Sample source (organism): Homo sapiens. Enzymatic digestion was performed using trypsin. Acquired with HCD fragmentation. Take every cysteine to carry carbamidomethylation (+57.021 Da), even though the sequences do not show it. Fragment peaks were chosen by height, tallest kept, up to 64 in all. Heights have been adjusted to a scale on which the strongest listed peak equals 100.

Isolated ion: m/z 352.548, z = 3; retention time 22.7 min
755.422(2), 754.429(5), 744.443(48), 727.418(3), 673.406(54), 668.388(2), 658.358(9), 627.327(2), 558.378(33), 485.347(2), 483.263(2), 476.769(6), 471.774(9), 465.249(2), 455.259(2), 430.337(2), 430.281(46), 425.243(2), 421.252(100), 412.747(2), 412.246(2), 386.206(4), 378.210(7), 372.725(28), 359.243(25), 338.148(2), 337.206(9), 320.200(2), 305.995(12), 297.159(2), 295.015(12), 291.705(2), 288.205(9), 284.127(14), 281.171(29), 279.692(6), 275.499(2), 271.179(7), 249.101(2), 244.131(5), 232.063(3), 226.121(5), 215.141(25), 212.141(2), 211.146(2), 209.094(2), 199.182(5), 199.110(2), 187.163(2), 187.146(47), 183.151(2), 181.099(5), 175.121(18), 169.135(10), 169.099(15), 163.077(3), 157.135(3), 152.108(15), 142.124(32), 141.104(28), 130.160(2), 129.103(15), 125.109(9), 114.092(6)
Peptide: LTPADKAAIR
Posterior probability: 0.99
Calculated mass: 1054.6135 Da; Intensity explained: 75%; Bond coverage: 9 of 9; Order not shown by the fragments: none
Identified fragments: 141.104 -> internal PA-CO; 169.099 -> internal PA; 175.121 -> y1; 181.099 -> internal TP-H2O; 187.146 -> a2; 199.110 -> internal TP; 215.141 -> b2; 244.131 -> internal DK; 271.179 -> y2-NH3; 279.692 -> y5²⁺; 281.171 -> y8³⁺; 284.127 -> internal PAD; 288.205 -> y2; 337.206 -> y6²⁺; 359.243 -> y3; 372.725 -> y7²⁺; 386.206 -> internal ADKA; 412.246 -> y8-H2O²⁺; 412.747 -> y8-H2O²⁺ M+1; 421.252 -> y8²⁺; 430.281 -> y4; 471.774 -> y9²⁺; 483.263 -> internal PADKA; 558.378 -> y5; 673.406 -> y6; 727.418 -> y7-NH3; 744.443 -> y7